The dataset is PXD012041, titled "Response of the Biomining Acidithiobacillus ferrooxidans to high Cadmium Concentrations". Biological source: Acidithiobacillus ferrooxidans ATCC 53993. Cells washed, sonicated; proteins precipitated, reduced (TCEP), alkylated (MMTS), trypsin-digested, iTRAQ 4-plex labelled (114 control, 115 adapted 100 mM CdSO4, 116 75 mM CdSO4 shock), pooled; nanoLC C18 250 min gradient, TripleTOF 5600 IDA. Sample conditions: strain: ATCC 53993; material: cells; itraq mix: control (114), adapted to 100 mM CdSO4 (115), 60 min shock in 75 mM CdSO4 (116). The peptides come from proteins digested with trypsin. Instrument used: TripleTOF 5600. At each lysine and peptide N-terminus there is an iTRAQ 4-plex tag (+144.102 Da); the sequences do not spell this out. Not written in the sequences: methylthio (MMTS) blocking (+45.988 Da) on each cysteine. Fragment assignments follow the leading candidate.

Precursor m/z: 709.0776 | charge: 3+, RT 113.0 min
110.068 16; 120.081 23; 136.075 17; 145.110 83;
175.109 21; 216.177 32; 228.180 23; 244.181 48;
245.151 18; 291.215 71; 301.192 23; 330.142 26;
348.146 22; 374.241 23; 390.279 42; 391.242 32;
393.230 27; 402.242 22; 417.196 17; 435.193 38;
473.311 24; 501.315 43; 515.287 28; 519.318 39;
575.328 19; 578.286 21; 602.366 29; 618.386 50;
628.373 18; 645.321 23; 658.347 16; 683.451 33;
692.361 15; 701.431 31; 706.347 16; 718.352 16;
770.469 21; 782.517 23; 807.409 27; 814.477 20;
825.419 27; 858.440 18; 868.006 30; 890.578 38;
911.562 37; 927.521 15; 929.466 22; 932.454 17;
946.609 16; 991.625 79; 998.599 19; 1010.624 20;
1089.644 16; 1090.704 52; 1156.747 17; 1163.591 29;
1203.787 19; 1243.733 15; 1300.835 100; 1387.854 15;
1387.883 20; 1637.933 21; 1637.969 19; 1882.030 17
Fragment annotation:
m/z 120.081: imm(F)
m/z 136.075: imm(Y)
m/z 145.110: whole tag
m/z 216.177: a1
m/z 244.181: b1
m/z 291.215: y1
m/z 301.192: y4-NH3^2
m/z 390.279: y2
m/z 391.242: b2
m/z 501.315: y3-H2O
m/z 519.318: y3
m/z 575.328: b4
m/z 618.386: y4
m/z 645.321: PSYSPL internal
m/z 683.451: PLVTK internal
m/z 782.517: PLVTKV internal
m/z 807.409: b6-H2O
m/z 825.419: b6
m/z 868.006: y13^2
m/z 890.578: y5
m/z 991.625: y6
m/z 1090.704: y7
m/z 1203.787: y8
m/z 1300.835: y9
m/z 1387.883: y10
m/z 1637.969: y12
Potential peptides:
1. VFPSYSPLVTKVEVK, 0.99
PTMs: only the fixed ones; Calculated monoisotopic mass: 2124.2560 Da; Matched intensity: 56%; Bonds covered: 14 of 14; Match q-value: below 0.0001; Precursor neutral mass: 2124.211 Da; Order not fixed by the main ion series: none